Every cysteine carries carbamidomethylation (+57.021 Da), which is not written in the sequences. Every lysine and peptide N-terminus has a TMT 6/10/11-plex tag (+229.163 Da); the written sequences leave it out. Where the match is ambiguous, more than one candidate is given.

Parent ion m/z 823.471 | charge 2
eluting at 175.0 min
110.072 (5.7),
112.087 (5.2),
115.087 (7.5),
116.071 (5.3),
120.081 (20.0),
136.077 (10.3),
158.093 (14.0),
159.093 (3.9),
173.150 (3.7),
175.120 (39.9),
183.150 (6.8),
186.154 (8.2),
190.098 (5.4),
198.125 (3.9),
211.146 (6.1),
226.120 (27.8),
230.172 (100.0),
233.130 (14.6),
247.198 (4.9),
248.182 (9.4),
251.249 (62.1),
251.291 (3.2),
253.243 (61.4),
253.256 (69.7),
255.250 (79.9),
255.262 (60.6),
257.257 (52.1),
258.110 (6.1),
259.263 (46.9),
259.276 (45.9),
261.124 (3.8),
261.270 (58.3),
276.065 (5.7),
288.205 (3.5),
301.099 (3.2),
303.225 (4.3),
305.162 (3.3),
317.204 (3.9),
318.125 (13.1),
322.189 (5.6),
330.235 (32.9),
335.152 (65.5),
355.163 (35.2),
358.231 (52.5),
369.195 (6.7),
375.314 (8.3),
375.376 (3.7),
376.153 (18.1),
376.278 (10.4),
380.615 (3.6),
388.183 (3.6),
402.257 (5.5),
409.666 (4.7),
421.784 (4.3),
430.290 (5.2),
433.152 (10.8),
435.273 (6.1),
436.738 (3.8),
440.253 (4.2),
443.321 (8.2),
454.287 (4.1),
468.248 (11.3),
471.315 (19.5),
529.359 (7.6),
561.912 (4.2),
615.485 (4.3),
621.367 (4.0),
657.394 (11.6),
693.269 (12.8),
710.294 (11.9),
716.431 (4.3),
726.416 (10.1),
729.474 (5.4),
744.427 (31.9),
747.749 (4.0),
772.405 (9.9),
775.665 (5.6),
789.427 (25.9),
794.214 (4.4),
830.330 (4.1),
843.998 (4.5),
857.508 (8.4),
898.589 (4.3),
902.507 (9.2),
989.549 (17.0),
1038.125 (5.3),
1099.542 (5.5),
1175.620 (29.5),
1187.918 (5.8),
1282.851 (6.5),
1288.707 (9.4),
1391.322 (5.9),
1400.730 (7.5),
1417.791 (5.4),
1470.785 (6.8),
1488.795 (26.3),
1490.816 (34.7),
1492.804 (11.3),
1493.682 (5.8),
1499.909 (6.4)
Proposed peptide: QIWSLPQELFR - 99%
Elemental formula: C75[13C]4H121N18[15N]O19
Cleavages seen: 8 of 10
Protein match: TNFR-Cys domain-containing protein (MGAL_10B039164, A0A8B6DDN9)
Protein positions: 287-297
Protein's organism: Mytilus galloprovincialis
Fragment ions:
ion	m/z
imm. R-NH3	112.087
imm. F	120.081
y1-NH3	158.093
imm. W	159.093
y1	175.120
cleaved tag	230.172
y2-NH3	305.162
y2	322.189
a1	330.235
internal-PQE	355.163
b1	358.231
y3	435.273
a2	443.321
b2-NH3	454.287
internal-LPQE	468.248
b2	471.315
b3	657.394
a4	716.431
b4-H2O	726.416
b4	744.427
y6-NH3	772.405
y6	789.427
b5	857.508
y7	902.507
y8	989.549
y9	1175.620
y10	1288.707

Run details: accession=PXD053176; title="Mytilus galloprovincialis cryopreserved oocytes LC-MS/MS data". organism=Mytilus galloprovincialis. Experimental condition: material: oocytes; multiplexed conditions: seawater control, DMSO 1.5 M, ethylene glycol 1.5 M, each cryoprotectant with flash freezing or monitored slow freezing; fraction: 8. The proteins underwent trypsin digestion. Spectra were acquired on LTQ Orbitrap Elite.